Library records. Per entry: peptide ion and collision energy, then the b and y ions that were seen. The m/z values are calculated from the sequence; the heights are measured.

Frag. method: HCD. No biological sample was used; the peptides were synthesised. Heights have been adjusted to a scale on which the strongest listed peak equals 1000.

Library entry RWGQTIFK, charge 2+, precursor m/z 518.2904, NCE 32
147.113 <1000> "y1"
294.181 <500> "y2"
528.268 <120> "b4"
629.315 <440> "b5"
693.393 <91> "y6"
742.399 <532> "b6"
879.472 <80> "y7"
889.468 <235> "b7"

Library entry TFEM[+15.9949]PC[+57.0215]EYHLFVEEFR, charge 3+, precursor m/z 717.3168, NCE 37
175.119 <209> "y1"
249.123 <532> "b2"
322.187 <531> "y2"
378.166 <215> "b3"
451.230 <196> "y3"
538.780 <91> "y8^2"
580.273 <242> "y4"
620.311 <19> "y9^2"
679.341 <356> "y5"
684.833 <26> "y10^2"
764.848 <175> "y11^2"
813.375 <469> "y12^2"
826.409 <1000> "y6"
939.493 <811> "y7"
1076.552 <559> "y8"
1239.616 <347> "y9"
1368.658 <222> "y10"
1528.689 <142> "y11"
1625.742 <180> "y12"

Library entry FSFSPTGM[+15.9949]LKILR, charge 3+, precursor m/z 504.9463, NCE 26
175.119 <39> "y1"
235.108 <328> "b2"
288.203 <23> "y2"
401.287 <23> "y3"
423.765 <29> "y7^2"
469.208 <28> "b4"
474.289 <54> "y8^2"
522.815 <1000> "y9^2"
566.331 <601> "y10^2"
639.866 <537> "y11^2"
642.466 <20> "y5"
683.382 <329> "y12^2"
846.523 <38> "y7"
947.571 <26> "y8"
1044.623 <62> "y9"

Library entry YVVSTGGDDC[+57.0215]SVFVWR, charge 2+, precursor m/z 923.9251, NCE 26
175.119 <164> "y1"
263.139 <1000> "b2"
361.198 <399> "y2"
362.207 <337> "b3"
449.239 <45> "b4"
460.267 <182> "y3"
550.287 <30> "b5"
607.335 <331> "y4"
699.809 <126> "y12^2"
706.404 <43> "y5"
743.325 <237> "y13^2"
779.357 <36> "b8"
792.859 <210> "y14^2"
953.466 <177> "y7"
1068.493 <144> "y8"
1183.520 <87> "y9"
1240.515 <278> "b12"
1240.542 <278> "y10"
1297.563 <634> "y11"
1398.611 <231> "y12"
1485.643 <388> "y13"
1486.652 <228> "b14"
1584.711 <100> "y14"

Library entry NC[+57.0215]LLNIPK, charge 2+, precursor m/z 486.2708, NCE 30
147.113 <286> "y1"
244.166 <1000> "y2"
275.081 <506> "b2"
357.250 <97> "y3"
388.165 <63> "b3"
429.249 <183> "y7^2"
471.293 <185> "y4"
501.249 <63> "b4"
584.377 <557> "y5"
697.461 <399> "y6"
728.376 <48> "b6"
857.491 <91> "y7"

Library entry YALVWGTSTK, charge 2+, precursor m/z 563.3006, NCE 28
147.113 <15> "y1"
235.108 <749> "b2"
248.160 <22> "y2"
335.193 <53> "y3"
340.174 <20> "y6^2"
348.192 <454> "b3"
389.708 <14> "y7^2"
436.240 <40> "y4"
446.250 <39> "y8^2"
447.260 <79> "b4"
481.769 <2> "y9^2"
493.262 <285> "y5"
633.340 <24> "b5"
679.341 <1000> "y6"
690.361 <5> "b6"
778.409 <518> "y7"
791.409 <1> "b7"
891.493 <538> "y8"
962.531 <149> "y9"

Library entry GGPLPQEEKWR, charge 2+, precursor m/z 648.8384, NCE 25
175.119 <29> "y1"
212.103 <275> "b3"
325.187 <152> "b4"
361.198 <31> "y2"
422.240 <15> "b5"
486.749 <488> "y7^2"
489.293 <37> "y3"
591.817 <214> "y9^2"
618.336 <31> "y4"
620.328 <16> "y10^2"
747.378 <17> "y5"
808.384 <10> "b8"
875.437 <43> "y6"
936.479 <11> "b9"
972.490 <1000> "y7"
1085.574 <35> "y8"

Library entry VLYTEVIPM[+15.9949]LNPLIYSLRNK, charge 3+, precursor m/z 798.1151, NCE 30
147.113 <78> "y1"
213.160 <216> "b2"
261.156 <30> "y2"
376.223 <48> "b3"
477.271 <33> "b4"
552.332 <54> "y9^2"
606.313 <110> "b5"
617.373 <56> "y5"
705.382 <48> "b6"
780.436 <189> "y6"
787.940 <1000> "y13^2"
844.482 <216> "y14^2"
893.520 <65> "y7"
894.016 <100> "y15^2"
958.537 <84> "y16^2"
1009.061 <93> "y17^2"
1103.657 <224> "y9"
1217.700 <88> "y10"
1574.872 <114> "y13"

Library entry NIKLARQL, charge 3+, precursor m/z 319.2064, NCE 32
132.102 <230> "y1"
348.729 <67> "b6^2"
356.229 <179> "b3"
364.742 <73> "y6^2"
416.262 <316> "y3"
487.299 <984> "y4"
600.383 <1000> "y5"
728.478 <85> "y6"